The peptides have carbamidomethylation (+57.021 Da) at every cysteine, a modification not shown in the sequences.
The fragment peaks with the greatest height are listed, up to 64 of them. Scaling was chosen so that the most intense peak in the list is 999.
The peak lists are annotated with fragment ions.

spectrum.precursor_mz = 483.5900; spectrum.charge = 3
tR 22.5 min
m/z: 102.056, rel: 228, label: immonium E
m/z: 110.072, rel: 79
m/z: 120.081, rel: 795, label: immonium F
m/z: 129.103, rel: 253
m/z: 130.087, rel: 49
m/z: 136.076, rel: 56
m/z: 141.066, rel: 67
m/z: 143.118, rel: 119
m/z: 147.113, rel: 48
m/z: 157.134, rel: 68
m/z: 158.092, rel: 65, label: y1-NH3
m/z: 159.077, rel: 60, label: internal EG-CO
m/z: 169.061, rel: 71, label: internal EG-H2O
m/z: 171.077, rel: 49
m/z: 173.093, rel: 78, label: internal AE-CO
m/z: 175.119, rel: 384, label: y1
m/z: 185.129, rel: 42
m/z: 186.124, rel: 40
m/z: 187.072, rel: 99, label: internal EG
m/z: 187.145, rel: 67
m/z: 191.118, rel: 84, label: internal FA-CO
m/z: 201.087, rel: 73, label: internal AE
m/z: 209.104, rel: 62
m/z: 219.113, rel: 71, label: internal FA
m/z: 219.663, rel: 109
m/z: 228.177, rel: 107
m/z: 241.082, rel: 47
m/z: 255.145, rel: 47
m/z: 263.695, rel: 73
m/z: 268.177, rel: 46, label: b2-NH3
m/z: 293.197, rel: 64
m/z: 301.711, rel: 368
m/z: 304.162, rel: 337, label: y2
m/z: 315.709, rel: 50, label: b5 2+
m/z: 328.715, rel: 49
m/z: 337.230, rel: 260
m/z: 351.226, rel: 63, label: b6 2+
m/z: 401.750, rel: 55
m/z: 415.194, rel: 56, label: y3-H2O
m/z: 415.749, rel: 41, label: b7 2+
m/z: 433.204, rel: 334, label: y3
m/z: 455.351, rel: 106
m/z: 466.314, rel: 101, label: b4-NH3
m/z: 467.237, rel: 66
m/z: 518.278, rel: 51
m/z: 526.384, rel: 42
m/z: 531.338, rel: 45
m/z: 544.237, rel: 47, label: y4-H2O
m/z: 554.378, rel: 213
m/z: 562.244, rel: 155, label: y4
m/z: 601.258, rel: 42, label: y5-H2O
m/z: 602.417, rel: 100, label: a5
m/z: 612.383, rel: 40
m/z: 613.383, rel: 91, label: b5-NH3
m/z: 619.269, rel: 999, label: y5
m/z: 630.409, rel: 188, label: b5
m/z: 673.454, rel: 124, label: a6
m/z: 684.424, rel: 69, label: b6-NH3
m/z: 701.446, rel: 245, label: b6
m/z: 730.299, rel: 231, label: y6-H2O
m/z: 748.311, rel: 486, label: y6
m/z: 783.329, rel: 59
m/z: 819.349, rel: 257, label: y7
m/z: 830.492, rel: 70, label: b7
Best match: KRVVFAEGEEER
ID confidence: high
Chemical formula: C62H101N19O21
Theoretical neutral mass: 1447.7419 Da
Bonds covered: 7 of 11
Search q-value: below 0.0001
Measured neutral mass: 1447.748 Da

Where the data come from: Sampled organism(s): Burkholderia sp. H5.7(2011). The sample: strain: SRS-46; genome: SAMN08567954; material: cells; treatment: untreated (no uranium); dose: 0 µM uranium; time: 1 day; medium: 4 M medium with 0.04% yeast extract. The digesting enzyme was trypsin. Data were collected on Q Exactive.